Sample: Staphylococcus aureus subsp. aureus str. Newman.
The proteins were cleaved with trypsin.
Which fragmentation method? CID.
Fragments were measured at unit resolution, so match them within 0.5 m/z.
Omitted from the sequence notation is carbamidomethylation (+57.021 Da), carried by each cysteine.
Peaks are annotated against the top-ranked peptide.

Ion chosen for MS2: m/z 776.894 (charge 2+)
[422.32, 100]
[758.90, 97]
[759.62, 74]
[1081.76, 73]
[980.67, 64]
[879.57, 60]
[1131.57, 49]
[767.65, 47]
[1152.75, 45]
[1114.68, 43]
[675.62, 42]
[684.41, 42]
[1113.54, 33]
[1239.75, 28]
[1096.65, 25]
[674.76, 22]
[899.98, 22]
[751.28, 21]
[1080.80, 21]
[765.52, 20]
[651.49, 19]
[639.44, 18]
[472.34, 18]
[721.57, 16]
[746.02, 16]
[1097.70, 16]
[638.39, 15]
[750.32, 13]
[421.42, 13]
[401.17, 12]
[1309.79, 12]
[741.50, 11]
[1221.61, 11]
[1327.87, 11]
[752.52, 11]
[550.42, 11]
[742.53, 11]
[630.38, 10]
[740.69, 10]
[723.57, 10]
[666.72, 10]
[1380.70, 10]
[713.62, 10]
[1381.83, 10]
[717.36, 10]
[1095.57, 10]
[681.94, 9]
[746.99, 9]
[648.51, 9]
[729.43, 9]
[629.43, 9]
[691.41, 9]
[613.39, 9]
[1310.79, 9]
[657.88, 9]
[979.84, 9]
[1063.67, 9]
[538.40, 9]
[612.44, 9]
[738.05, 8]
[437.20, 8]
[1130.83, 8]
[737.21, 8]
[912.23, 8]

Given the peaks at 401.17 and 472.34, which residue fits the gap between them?
Gap of 71.17 observed, consistent with residue mass 71.04 for alanine (A).

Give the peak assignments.
y4 = 422.32 | y5 = 550.42 | y6 = 651.49 | y7 = 765.52 | y8 = 879.57 | y9 = 980.67 | y10 = 1081.76 | y11 = 1152.75 | y12 = 1239.75 | y13^2 = 684.41 | y14^2 = 741.50 | b4 = 401.17 | b5 = 472.34 | b11 = 1131.57 | b13 = 1327.87 | y10-H2O = 1063.67 | y13-H2O^2 = 675.62 | b11-H2O = 1113.54 | b13-H2O = 1309.79 | b14-H2O = 1380.70 | parent-H2O^2 = 767.65 | b13-H2O 13C = 1310.79 | b14-H2O 13C = 1381.83

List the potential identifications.
ANQSATTNNTQPVAK[+8.0142]
Estimated confidence: 0.99

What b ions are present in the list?
b4, b5, b11 and b13.